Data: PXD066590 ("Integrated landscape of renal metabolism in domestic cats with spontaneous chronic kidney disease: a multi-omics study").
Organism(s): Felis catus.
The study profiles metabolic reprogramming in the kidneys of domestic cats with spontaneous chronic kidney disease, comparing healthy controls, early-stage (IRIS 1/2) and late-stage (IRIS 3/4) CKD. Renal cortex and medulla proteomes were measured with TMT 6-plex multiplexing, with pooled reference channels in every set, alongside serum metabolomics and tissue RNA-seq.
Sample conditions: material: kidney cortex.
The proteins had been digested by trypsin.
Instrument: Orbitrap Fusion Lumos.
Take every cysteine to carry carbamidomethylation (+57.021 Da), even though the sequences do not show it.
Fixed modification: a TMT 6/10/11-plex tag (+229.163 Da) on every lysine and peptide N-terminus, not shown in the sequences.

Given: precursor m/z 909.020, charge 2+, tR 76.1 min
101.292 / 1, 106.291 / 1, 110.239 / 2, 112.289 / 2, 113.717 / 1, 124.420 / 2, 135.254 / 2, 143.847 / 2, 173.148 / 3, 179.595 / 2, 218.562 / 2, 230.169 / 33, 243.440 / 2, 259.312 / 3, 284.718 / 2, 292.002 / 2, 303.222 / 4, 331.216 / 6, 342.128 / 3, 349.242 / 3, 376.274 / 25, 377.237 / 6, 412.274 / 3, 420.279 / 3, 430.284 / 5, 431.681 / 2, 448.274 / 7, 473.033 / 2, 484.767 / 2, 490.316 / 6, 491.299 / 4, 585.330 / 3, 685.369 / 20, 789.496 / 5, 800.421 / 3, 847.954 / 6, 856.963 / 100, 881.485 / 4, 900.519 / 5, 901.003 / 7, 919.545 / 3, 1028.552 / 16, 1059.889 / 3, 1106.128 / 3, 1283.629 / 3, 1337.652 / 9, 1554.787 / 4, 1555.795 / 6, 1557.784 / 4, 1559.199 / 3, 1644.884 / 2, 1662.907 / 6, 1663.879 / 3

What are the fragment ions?
  376.274 y1
  490.316 y2
  789.496 y5
  377.237 b1
  448.274 b2
  585.330 b3
  800.421 b5
  881.485 b6-H2O
  349.242 a1
  420.279 a2
  230.169 intact tag

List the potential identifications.
FAHTNVESLVNK
Posterior probability: 99%
Other contenders: n/a

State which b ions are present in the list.
b1, b2, b3 and b5.

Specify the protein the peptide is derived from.
Protein disulfide-isomerase (PDIA3, A0ABI8ACP4), residues 184 to 195.

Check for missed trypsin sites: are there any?
No missed sites.